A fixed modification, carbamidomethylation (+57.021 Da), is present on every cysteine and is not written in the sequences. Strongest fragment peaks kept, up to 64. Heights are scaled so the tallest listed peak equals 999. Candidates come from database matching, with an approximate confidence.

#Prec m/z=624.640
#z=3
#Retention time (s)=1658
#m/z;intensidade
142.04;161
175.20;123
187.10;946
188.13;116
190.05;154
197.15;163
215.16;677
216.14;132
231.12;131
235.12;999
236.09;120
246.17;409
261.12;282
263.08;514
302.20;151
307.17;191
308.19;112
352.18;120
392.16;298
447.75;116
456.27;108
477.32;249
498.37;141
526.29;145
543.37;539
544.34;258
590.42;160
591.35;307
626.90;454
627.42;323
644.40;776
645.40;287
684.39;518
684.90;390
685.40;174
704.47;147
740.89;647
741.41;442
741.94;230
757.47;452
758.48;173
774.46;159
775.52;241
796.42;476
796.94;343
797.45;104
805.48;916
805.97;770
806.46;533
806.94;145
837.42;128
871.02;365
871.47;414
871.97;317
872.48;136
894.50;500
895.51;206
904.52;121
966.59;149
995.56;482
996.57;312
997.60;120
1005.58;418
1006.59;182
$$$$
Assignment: MMELDGSITHITPAEAR - 99%
Modified residues: none
Formula: C78H130N22O27S2
Calculated monoisotopic mass: 1870.8917 Da
Backbone bonds with an ion: 12 of 16
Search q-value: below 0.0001
Organism: Nitrosopumilus maritimus
Stretches of unproven order: G6-I8, P13-E15
Identified fragments: 175.20 (y1), 235.12 (a2), 246.17 (y2), 263.08 (b2), 392.16 (b3), 447.75 (y8(2+)), 498.37 (y9(2+)), 526.29 (y5-17), 543.37 (y5), 544.34 (y5 M+1), 626.90 (y12(2+)), 644.40 (y6), 645.40 (y6 M+1), 684.39 (y13(2+)), 740.89 (y14(2+)), 757.47 (y7), 758.48 (y7 M+1), 805.48 (y15(2+)), 871.02 (y16(2+)), 894.50 (y8), 895.51 (y8 M+1), 995.56 (y9), 996.57 (y9 M+1)

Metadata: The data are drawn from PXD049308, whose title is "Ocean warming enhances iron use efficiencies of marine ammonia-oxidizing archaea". Sample source (organism): Nitrosopumilus maritimus SCM1. Conditions of this sample: strain: SCM1; material: whole cells; medium: trace metal clean medium with 1 mM ammonia. The protease used was trypsin. The instrument used was Orbitrap Fusion. Low-resolution MS/MS; allow 0.5 m/z on fragment masses.